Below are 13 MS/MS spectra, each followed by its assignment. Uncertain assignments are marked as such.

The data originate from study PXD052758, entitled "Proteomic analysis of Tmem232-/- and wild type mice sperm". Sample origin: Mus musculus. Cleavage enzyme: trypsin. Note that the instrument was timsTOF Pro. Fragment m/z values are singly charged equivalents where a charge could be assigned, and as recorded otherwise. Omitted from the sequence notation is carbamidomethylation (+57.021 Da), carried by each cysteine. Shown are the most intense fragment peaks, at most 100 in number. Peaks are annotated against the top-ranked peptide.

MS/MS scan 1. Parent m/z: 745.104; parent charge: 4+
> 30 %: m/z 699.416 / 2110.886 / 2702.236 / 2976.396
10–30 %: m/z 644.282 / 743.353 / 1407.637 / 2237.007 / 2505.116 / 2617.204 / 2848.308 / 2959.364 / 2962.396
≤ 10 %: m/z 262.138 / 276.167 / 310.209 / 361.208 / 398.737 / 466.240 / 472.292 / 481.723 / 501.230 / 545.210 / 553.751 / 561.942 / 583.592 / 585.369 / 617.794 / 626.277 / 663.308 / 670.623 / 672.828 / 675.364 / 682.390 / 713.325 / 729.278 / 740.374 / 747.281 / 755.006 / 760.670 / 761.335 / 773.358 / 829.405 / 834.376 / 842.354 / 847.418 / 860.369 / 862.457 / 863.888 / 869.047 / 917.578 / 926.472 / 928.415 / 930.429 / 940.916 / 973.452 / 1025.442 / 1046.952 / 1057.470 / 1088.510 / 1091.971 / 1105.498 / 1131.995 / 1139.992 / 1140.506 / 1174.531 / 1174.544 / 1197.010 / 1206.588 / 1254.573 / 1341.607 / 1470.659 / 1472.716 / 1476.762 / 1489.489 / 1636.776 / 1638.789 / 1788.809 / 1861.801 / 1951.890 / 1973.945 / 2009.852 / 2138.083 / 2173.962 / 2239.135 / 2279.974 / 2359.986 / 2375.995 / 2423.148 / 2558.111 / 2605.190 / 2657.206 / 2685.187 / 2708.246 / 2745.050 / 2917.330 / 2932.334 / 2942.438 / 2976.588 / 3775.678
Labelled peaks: 262.14 [y2 +DK], 361.21 [y3 +V], 675.36 [y6 +KAD], 847.42 [y8 +GD], 1105.50 [y10 +EE], 1341.61 [y12 +HV], 501.23 [y13³⁺ +C], 940.92 [y16²⁺ +E(ca)VI], 2009.85 [y17 +E], 670.62 [y17³⁺], 2110.89 [y18 +T], 1139.99 [y20²⁺ +PA], 1197.01 [y21²⁺ +N], 2605.19 [y23 +VL], 869.05 [y23³⁺], 2702.24 [y24 +P], 276.17 [b2 +KF], 472.29 [b4 +PV], 585.37 [b5 +L], 699.42 [b6 +N], 398.74 [b7²⁺ +P], 1476.76 [b13], 1636.78 [b14 +C], 2617.20 [b23], 773.36 [y7-NH3], 829.41 [y8-H2O], 1046.95 [y18-H2O²⁺], 2376.00 [y21-NH3], 2685.19 [y24-NH3], 682.39 [b6-NH3], 1057.47 [b18-NH3²⁺], 1407.64 [b25-NH3²⁺]
First choice: KFPVLNPATEEVICHVEEGDKADVDK + a calcium ion in place of two protons (+37.947 Da) (site open) (fairly high, 90%)
Observed mass: 2976.387 Da

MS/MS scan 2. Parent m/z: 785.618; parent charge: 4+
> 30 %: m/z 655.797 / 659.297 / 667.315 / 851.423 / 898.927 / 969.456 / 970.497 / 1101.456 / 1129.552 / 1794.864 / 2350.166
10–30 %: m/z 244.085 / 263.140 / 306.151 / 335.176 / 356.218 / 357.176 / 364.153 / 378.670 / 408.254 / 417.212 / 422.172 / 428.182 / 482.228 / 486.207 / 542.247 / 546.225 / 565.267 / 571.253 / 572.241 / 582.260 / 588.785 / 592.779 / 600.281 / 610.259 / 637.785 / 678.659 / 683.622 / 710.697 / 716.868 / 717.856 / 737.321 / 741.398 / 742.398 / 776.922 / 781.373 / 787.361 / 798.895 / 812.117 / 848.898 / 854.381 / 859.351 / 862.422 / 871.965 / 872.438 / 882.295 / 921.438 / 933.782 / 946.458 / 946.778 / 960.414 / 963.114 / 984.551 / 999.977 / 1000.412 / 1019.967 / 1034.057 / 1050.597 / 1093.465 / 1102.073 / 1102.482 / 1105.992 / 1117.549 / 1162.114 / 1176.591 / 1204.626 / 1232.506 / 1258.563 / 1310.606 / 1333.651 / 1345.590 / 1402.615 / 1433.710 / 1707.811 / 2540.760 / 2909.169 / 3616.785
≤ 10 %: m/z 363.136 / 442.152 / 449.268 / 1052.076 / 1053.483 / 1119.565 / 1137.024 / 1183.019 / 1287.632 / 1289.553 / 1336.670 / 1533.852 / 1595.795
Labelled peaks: 741.40 [y7], 970.50 [y9 +TQ], 1117.55 [y10 +F], 1333.65 [y12 +ES], 667.32 [y12²⁺], 716.87 [y13²⁺ +V], 1595.80 [y14 +Y], 862.42 [y15²⁺ +Q], 1794.86 [y16 +A], 1101.46 [b10], 1232.51 [b11 +M], 1345.59 [b12 +L], 854.38 [b15²⁺ +AQY], 851.42 [y8-H2O], 781.37 [precursor-NH3⁴⁺], 364.15 [ESF internal]
First choice: AYAAN(deam)SHQEQMLAQYVESFTQGSIEAHK (low, 40%); or AYAANSHQEQ(deam)MLAQYVESFTQGSIEAHK (very low, 25%); or AYAANSHQ(deam)EQMLAQYVESFTQGSIEAHK (very low, 20%); or something unlisted (very low, 15%)
Same sequence; the site is what is uncertain.
Observed mass: 3138.443 Da

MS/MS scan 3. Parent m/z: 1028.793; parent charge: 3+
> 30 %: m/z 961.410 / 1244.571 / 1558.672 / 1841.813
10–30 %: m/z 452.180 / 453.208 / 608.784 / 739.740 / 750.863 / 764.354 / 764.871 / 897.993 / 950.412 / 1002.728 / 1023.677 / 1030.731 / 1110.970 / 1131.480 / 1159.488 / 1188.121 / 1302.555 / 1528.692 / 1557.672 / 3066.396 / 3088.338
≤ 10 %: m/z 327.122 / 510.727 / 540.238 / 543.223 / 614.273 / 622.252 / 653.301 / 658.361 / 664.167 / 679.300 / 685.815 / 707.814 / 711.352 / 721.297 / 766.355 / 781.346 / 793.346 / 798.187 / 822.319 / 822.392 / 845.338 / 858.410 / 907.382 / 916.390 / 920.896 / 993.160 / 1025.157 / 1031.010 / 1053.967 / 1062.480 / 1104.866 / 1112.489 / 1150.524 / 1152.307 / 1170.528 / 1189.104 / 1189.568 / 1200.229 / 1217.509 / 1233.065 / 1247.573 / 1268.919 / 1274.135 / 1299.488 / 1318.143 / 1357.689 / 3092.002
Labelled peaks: 653.30 [y5], 1112.49 [y9], 1557.67 [y14], 920.90 [y17²⁺ +P(ox)GL], 1062.48 [y20²⁺ +P(ox)GL], 452.18 [b5], 622.25 [b7 +P(ox)G], 961.41 [b11], 1131.48 [b13 +P(ox)G], 1244.57 [b14 +L], 679.30 [b15²⁺ +P(ox)], 707.81 [b16²⁺ +G], 764.35 [b17²⁺ +L], 1159.49 [b25²⁺], 1053.97 [y20-NH3²⁺], 1110.97 [y21-NH3²⁺], 614.27 [b14-NH3²⁺], 1150.52 [b25-H2O²⁺], 453.21 [PAGNP(ox) internal]
First choice: GHP(ox)GSP(ox)GPAGNP(ox)GLP(ox)GLP(ox)GSMGDMVNYDDIK (very low, 30%); or GHP(ox)GSP(ox)GPAGNP(ox)GLP(ox)GLPGSM(ox)GDMVNYDDIK (very low, 10%); or something unlisted (low, 60%)
Same sequence; the site is what is uncertain.
Observed mass: 3083.357 Da

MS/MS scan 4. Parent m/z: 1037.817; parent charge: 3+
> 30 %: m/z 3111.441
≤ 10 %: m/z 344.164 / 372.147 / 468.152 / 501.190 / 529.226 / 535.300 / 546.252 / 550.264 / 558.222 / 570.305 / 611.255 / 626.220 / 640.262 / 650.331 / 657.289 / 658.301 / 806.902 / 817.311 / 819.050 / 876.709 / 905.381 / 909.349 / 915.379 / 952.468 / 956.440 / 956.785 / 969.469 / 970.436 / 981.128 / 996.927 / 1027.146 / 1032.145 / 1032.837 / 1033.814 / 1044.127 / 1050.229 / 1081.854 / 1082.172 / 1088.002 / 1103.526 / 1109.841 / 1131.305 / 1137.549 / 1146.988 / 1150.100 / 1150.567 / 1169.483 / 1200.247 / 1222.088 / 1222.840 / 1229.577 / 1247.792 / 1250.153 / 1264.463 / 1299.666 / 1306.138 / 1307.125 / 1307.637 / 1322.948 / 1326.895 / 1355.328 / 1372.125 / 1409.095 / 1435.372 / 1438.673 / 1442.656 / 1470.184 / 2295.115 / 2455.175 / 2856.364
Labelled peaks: 1299.67 [y10], 650.33 [y10²⁺], 2295.12 [y20], 2455.18 [y21 +C], 1306.14 [y23²⁺ +GV], 956.79 [y25³⁺ +QE], 372.15 [b3 +N(deam)QQ], 501.19 [b4 +E], 558.22 [b5 +G], 657.29 [b6 +V], 817.31 [b7 +C], 640.26 [b6-NH3], 1032.15 [precursor-NH3³⁺], 3111.44 [precursor]
First choice: N(deam)QQEGVCPEGSIDNSPVKWCALSHLER (very low, 25%); or NQ(deam)QEGVCPEGSIDNSPVKWCALSHLER (very low, 20%); or NQQ(deam)EGVCPEGSIDNSPVKWCALSHLER (very low, 15%); or something unlisted (low, 40%)
Same sequence; the site is what is uncertain.
Observed mass: 3110.429 Da

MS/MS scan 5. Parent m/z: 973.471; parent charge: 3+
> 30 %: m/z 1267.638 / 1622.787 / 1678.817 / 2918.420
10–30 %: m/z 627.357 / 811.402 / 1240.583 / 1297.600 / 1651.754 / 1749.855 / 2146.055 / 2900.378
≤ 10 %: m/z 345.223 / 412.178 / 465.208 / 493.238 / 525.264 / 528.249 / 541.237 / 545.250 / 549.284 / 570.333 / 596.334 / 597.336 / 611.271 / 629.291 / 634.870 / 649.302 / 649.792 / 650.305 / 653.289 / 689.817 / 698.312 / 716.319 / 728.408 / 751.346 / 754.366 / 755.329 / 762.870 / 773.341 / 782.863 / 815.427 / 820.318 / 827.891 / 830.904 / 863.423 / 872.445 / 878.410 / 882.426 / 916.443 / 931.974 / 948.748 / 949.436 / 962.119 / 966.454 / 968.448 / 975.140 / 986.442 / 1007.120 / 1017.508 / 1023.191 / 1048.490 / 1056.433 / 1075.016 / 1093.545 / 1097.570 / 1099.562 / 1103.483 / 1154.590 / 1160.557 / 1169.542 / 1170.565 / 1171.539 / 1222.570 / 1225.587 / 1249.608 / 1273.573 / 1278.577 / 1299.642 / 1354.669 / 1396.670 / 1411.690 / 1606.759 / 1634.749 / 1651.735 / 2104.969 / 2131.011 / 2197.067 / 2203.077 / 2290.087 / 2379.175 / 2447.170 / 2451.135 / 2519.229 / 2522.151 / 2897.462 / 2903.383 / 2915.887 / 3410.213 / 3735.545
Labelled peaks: 345.22 [y3 +GIR], 570.33 [y5 +PQ], 627.36 [y6 +G], 728.41 [y7 +T], 815.43 [y8 +S], 872.45 [y9 +G], 1097.57 [y11 +PQ], 549.28 [y11²⁺], 1154.59 [y12 +G], 1267.64 [y13 +P(ox)], 1354.67 [y14 +S], 1411.69 [y15 +G], 762.87 [y16²⁺ +P(ox)], 811.40 [y17²⁺ +P], 1678.82 [y18 +G], 1749.86 [y19 +A], 931.97 [y20²⁺ +L], 2146.06 [y23 +P(ox)P(ox)G], 2203.08 [y24 +G], 2290.09 [y25 +S], 2519.23 [y28 +AGT], 528.25 [b7], 629.29 [b8 +T], 716.32 [b9 +S], 773.34 [b10 +G], 1169.54 [b14], 1240.58 [b15 +A], 1297.60 [b16 +G], 1651.75 [b20], 1249.61 [y13-H2O], 754.37 [y16-NH3²⁺], 830.90 [y18-H2O²⁺], 1093.55 [y24-NH3²⁺], 611.27 [b8-H2O], 698.31 [b9-H2O], 755.33 [b10-H2O], 1222.57 [b15-H2O], 525.26 [P(ox)P(ox)GLAG internal]
First choice: GPTGSAGTSGP(ox)P(ox)GLAGPP(ox)GSP(ox)GPQGSTGPQGIR (medium, 70%); or something unlisted (very low, 30%)
Observed mass: 2917.391 Da

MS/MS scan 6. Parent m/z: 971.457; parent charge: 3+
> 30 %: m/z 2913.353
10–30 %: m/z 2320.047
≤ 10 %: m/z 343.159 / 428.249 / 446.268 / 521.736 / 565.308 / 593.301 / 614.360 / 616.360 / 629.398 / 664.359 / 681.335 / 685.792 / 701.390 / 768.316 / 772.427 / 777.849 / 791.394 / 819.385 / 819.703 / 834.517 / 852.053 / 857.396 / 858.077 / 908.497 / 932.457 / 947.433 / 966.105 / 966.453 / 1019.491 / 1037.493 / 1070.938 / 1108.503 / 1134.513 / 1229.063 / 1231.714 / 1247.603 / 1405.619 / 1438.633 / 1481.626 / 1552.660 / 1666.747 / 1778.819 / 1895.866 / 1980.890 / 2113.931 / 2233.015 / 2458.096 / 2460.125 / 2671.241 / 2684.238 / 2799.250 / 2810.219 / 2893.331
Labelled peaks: nothing assigned
First choice: no peptide assigned
Observed mass: 2911.349 Da

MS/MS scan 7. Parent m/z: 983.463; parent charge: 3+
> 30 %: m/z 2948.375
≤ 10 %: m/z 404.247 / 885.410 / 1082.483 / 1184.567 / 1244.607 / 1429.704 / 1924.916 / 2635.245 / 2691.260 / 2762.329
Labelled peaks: 404.25 [y4], 1244.61 [y13], 1429.70 [y15 +GQ], 885.41 [y19²⁺], 2691.26 [y30], 2762.33 [y31 +A], 1082.48 [b13]
First choice: GEAGPP(ox)GPAGFAGPPGADGQP(ox)GAKGEP(ox)GDTGVK (very low, 35%); or something unlisted (medium, 65%)
Observed mass: 2947.367 Da

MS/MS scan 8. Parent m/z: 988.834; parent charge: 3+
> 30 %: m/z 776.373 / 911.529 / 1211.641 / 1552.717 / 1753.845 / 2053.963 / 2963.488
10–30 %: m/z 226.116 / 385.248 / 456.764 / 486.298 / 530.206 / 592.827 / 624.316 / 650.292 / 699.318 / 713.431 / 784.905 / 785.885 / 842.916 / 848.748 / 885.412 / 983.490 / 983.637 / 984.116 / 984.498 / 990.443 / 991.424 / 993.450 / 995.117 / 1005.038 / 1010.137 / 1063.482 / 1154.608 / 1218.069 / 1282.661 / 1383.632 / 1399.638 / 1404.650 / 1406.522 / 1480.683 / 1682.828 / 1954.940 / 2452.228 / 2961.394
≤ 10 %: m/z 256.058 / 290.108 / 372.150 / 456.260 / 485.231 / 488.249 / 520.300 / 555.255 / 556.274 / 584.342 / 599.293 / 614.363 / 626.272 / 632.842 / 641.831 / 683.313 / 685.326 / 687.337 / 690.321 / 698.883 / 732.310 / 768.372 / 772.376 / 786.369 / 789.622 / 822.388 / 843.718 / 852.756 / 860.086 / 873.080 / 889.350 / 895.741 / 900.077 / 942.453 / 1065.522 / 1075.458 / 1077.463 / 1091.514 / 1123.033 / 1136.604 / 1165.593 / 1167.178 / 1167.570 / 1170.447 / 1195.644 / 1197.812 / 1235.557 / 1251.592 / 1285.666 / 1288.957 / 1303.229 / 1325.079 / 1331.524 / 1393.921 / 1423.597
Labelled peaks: 486.30 [y4], 614.36 [y5 +Q], 713.43 [y6 +V], 911.53 [y8 +PT], 520.30 [y9²⁺ +Q], 1154.61 [y10 +D], 1211.64 [y11 +G], 1282.66 [y12 +A], 641.83 [y12²⁺], 699.32 [b13²⁺], 1682.83 [b16 +TAL], 1753.85 [b17 +A], 2053.96 [b20 +GDQ], 1136.60 [y10-H2O], 632.84 [y12-H2O²⁺], 690.32 [b13-H2O²⁺], 1480.68 [b14-H2O], 1552.72 [b15-NH3], 776.37 [b15-H2O²⁺], 1167.57 [b23-NH3²⁺], 372.15 [AGDQ internal]
First choice: FGGEHVPN(deam)SPFQVTALAGDQPTVQTPLR (low, 60%); or FGGEHVPNSPFQ(deam)VTALAGDQPTVQTPLR (very low, 15%); or something unlisted (very low, 25%)
Same sequence; the site is what is uncertain.
Observed mass: 2963.480 Da

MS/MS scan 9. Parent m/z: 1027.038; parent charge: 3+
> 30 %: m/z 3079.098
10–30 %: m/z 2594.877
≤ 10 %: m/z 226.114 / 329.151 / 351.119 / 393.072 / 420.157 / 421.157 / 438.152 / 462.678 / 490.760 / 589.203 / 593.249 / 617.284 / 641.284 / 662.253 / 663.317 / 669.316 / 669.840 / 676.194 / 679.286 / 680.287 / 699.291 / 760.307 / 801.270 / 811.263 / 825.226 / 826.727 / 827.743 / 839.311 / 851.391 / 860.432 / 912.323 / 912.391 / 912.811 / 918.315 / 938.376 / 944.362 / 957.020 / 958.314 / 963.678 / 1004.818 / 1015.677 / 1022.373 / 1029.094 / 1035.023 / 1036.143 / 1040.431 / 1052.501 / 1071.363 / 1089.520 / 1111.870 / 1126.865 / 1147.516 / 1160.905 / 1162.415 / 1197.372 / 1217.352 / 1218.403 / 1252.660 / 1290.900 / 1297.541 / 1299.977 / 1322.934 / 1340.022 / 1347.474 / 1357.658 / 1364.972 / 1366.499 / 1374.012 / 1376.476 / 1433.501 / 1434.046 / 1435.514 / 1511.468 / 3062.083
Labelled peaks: 679.29 [y5], 839.31 [y6 +C], 420.16 [y6²⁺], 938.38 [y7 +V], 1297.54 [y11], 2594.88 [y21], 1347.47 [y22²⁺ +V], 1433.50 [y24²⁺ +DG], 329.15 [b3 +VND], 760.31 [b7], 1217.35 [b10 +CCD(na)], 662.25 [y5-NH3], 1071.36 [y18-H2O²⁺], 3079.10 [precursor]
First choice: VNDGVCDCCDGTDEYNSGTVCENTCR with a sodium ion in place of a proton (+21.982 Da) (unlocalised) (low, 40%); or something unlisted (low, 60%)
Observed mass: 3078.092 Da

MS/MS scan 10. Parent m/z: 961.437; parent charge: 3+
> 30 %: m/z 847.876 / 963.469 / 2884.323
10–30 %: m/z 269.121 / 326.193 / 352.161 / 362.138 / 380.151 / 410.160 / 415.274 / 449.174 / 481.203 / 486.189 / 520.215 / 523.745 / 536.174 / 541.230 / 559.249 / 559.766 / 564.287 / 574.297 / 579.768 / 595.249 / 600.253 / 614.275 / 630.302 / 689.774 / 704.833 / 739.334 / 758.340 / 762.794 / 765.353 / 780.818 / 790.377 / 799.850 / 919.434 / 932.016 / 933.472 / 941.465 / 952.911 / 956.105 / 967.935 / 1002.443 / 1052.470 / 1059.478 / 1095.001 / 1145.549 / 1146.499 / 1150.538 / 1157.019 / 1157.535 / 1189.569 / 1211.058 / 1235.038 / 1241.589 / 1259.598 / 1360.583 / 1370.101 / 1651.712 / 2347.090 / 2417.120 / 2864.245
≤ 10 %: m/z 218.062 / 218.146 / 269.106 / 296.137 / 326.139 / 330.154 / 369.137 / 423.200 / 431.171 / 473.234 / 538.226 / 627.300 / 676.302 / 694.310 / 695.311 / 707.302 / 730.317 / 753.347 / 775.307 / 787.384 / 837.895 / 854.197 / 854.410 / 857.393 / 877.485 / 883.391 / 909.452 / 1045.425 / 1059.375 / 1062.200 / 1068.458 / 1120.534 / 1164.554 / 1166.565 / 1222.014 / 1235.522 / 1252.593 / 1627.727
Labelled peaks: 574.30 [y5], 1259.60 [y11], 630.30 [y11²⁺], 1059.48 [y18²⁺], 1095.00 [y19²⁺ +A], 380.15 [b5], 538.23 [b7 +SA], 595.25 [b8 +G], 694.31 [b9 +V], 765.35 [b10 +A], 847.88 [b18²⁺], 883.39 [b19²⁺ +A], 1235.04 [b24²⁺], 449.17 [b6-H2O], 520.22 [b7-H2O], 676.30 [b9-H2O], 730.32 [b16-NH3²⁺], 1146.50 [b23-NH3²⁺], 352.16 [a5], 481.20 [PN(-nh3)GASA internal]
First choice: GPN(-nh3)GASAGVAAQHSQCFAAWYGHCPGLK (very low, 30%); or something unlisted (medium, 70%)
Observed mass: 2881.289 Da

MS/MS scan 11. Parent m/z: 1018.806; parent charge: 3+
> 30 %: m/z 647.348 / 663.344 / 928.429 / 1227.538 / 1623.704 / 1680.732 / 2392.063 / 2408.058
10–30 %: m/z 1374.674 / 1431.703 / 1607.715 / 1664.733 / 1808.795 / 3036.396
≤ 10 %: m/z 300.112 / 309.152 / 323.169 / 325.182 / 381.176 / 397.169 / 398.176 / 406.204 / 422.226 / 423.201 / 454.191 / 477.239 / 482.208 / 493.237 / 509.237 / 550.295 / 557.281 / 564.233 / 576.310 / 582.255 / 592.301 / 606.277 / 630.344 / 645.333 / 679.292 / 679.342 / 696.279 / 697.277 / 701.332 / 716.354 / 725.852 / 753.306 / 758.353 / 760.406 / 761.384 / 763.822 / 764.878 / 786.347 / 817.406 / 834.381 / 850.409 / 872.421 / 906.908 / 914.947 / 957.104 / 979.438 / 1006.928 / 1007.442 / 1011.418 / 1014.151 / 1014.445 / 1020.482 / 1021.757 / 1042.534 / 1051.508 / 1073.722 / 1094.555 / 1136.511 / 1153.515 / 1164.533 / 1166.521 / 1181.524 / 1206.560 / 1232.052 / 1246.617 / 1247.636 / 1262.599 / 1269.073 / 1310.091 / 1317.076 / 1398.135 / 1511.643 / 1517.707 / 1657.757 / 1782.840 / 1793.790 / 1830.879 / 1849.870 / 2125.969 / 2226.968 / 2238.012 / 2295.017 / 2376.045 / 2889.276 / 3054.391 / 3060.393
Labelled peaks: 557.28 [y5], 701.33 [y7 +SG], 758.35 [y8 +G], 928.43 [y10 +P(ox)G], 1227.54 [y13 +P(ox)GE], 763.82 [y16²⁺ +P(ox)GE], 1623.70 [y17 +P], 1680.73 [y18 +G], 1808.80 [y19 +Q], 1006.93 [y21²⁺ +GF], 2238.01 [y23 +PQ], 2295.02 [y24 +G], 2392.06 [y25 +P], 1232.05 [y26²⁺ +A], 1317.08 [y28²⁺ +P(ox)G], 325.18 [b4], 592.30 [b7 +PP(ox)G], 663.34 [b8 +A], 760.41 [b9 +P], 817.41 [b10 +G], 1042.53 [b12 +PQ], 1246.62 [b14 +GF], 1374.67 [b15 +Q], 1431.70 [b16 +G], 645.33 [b8-H2O], 3054.39 [precursor], 323.17 [APGP internal], 397.17 [PP(ox)GE internal], 493.24 [PGPP(ox)GA internal]
First choice: GLPGPP(ox)GAPGPQGFQGPP(ox)GEP(ox)GEP(ox)GGSGPMGPR (low, 50%); or GLP(ox)GPPGAPGPQGFQGPP(ox)GEP(ox)GEP(ox)GGSGPMGPR (very low, 20%); or something unlisted (very low, 30%)
Same sequence; the site is what is uncertain.
Observed mass: 3053.396 Da

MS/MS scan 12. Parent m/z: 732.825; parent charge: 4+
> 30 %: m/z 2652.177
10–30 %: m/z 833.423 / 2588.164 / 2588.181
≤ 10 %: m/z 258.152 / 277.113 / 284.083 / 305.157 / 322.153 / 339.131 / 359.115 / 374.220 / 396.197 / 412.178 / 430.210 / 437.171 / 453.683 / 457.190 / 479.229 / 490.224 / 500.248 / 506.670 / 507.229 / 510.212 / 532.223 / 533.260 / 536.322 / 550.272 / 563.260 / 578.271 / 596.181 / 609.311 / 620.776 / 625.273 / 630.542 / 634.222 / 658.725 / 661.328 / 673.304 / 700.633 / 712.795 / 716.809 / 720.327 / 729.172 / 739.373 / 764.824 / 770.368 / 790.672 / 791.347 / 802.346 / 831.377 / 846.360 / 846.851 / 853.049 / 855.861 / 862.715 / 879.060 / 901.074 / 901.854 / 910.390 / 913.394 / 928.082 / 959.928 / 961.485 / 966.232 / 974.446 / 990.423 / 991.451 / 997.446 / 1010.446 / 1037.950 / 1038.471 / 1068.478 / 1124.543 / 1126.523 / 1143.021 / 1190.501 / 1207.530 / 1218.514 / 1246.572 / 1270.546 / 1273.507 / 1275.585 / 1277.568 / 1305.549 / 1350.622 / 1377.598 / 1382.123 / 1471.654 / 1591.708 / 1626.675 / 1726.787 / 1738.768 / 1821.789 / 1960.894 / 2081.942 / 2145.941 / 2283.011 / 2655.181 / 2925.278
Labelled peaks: 322.15 [y2 +M(ox)R], 673.30 [y5 +HVD], 802.35 [y6 +E], 1190.50 [y9 +Q(deam)MQ], 764.82 [y12²⁺ +SHN], 510.21 [y12³⁺], 846.36 [y13²⁺ +Y], 910.39 [y14²⁺ +Q], 959.93 [y15²⁺ +V], 1037.95 [y17²⁺ +GV], 2145.94 [y18 +A], 2283.01 [y19 +H], 790.67 [y20³⁺ +S], 2652.18 [y23 +PGQ], 277.11 [b2 +FE], 1738.77 [b16], 1246.57 [b22²⁺], 831.38 [b22³⁺], 1377.60 [b24²⁺ +DM(ox)], 609.31 [y5-CH4SO], 913.39 [y7-NH3], 457.19 [y7-NH3²⁺], 712.80 [y11-NH3²⁺], 901.85 [y14-NH3²⁺], 2081.94 [y18-CH4SO], 2588.18 [y23-CH4SO], 1382.12 [y24-H2O²⁺], 507.23 [PGQSH internal], 578.27 [PGQSHA internal]
First choice: FEPGQSHAGVVQYSHNQ(deam)MQEHVDM(ox)R (low, 55%); or FEPGQSHAGVVQYSHNQMQ(deam)EHVDM(ox)R (very low, 35%); or FEPGQSHAGVVQYSHN(deam)QMQEHVDM(ox)R (very low, 5%)
Same sequence; the site is what is uncertain.
Organism: Mus musculus; Observed mass: 2927.271 Da

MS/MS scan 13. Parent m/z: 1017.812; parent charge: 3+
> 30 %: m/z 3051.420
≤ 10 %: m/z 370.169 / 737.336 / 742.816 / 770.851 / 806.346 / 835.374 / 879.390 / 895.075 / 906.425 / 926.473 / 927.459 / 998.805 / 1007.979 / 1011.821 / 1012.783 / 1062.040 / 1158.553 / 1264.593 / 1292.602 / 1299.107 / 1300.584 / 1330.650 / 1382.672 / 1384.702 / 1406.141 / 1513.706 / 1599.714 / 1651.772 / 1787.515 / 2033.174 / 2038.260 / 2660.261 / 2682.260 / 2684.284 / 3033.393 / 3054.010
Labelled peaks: 926.47 [y10], 1158.55 [y27²⁺], 1264.59 [y29²⁺ +PD], 2682.26 [y31 +PG], 998.81 [y35³⁺], 1011.82 [precursor-H2O³⁺], 3051.42 [precursor]
First choice: GPSGAPGPDGNKGEAGAVGAPGSAGASGPGGLPGER plus a potassium ion in place of a proton (+37.956 Da), site not determined (low, 40%); or something unlisted (low, 60%)
Observed mass: 3050.414 Da